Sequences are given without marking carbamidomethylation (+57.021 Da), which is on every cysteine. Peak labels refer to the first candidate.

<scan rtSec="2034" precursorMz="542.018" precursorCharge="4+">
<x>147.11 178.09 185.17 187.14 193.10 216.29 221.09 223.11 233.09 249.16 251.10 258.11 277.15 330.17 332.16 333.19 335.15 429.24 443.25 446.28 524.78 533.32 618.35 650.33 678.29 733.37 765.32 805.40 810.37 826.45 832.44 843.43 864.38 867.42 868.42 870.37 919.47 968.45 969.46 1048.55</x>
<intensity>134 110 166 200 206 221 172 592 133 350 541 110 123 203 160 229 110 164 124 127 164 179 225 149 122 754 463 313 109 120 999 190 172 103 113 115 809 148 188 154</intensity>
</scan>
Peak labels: 333.19 y3 | 446.28 y4 | 524.78 y10++ | 650.33 y13++ | 1048.55 y10
Match: GTHLGGASGQGGHPPGYTSLASR
Match confidence: 60%
Could also be: anything else (40%)

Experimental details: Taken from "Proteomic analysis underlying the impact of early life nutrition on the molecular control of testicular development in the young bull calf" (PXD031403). The sample was prepared from Bos taurus. The sample: material: testes parenchyma. Digestion enzyme: trypsin. Recorded with HCD fragmentation (instrument: Q Exactive).